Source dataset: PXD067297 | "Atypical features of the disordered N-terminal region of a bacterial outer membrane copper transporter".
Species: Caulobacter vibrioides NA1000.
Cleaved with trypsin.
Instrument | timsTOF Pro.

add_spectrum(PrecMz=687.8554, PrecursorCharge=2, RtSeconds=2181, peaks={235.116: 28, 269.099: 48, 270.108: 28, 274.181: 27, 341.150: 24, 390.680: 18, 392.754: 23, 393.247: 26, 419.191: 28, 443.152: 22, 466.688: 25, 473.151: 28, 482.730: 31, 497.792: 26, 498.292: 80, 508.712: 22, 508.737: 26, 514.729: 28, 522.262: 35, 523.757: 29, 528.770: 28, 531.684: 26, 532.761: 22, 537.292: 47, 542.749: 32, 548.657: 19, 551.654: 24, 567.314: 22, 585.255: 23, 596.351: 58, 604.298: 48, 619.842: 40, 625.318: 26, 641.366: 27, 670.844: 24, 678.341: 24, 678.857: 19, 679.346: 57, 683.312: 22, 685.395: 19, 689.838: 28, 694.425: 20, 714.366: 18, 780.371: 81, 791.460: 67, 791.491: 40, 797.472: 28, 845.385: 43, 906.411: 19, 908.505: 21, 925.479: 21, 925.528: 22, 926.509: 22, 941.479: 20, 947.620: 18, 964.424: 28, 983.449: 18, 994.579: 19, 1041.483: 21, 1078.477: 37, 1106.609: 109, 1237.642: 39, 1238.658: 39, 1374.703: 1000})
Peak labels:
y(3) +VFK: 393.247
y(6) +VTT: 694.425
y(7) +P: 791.460
y(10) +SDL: 1106.609
y(11) +M: 1237.642
b(6)^2: 341.150
b(7) +V: 780.371
b(7)^2: 390.680
b(9)-18^2: 482.730
prec-18^2: 678.857
prec-17^2: 679.346
prec: 1374.703
Putative peptide: HMSDLPVTTVFK - very strong
Formula: C62H99N15O18S
Error: -3.7 ppm
Intensity explained: 50%
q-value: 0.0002
Measured neutral mass: 1373.696 Da